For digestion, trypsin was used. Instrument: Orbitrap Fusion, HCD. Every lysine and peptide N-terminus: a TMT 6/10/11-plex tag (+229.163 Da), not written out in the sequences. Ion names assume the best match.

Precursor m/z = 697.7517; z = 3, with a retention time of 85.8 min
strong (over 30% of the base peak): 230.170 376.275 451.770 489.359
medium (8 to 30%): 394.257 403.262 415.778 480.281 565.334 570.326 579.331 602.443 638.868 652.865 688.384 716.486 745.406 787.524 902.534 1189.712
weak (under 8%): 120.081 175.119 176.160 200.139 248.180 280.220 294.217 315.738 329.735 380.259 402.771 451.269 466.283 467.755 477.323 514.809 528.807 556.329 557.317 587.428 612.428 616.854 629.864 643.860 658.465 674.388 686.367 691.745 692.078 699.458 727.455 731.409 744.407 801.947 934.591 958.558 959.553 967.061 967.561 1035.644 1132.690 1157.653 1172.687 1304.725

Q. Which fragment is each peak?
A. 451.77 -> b4^2; 376.28 -> y1; 489.36 -> y2; 230.17 -> intact tag; 745.41 -> b10^2; 579.33 -> b7^2; 716.49 -> y4; 787.52 -> y5; 688.38 -> b9^2; 902.53 -> b4; 652.87 -> b8^2; 1189.71 -> y9; 480.28 -> b5^2; 602.44 -> y3; 570.33 -> b7-H2O^2; 394.26 -> b3^2; 528.81 -> b6^2; 959.55 -> b5; 643.86 -> b8-H2O^2; 934.59 -> y6; 692.08 -> precursor-NH3^3; 587.43 -> b1; 120.08 -> Imm-F; 801.95 -> b11^2; 1035.64 -> y7; 294.22 -> b1^2; 1157.65 -> b7; 699.46 -> y4-NH3; 1172.69 -> y9-NH3; 1132.69 -> y8; 658.47 -> b2; 329.74 -> b2^2; 691.75 -> precursor-H2O^3; 1304.73 -> b8

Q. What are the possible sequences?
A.
1. KAEDGPTFANLLK [secure, 99%]

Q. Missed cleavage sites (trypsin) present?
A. The enzyme failed to cut after K1, giving a count of 1.

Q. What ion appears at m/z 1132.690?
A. m/z: 1132.690 | Ion: y8 | Description: the last 8 residues (PTFANLLK), charge 1+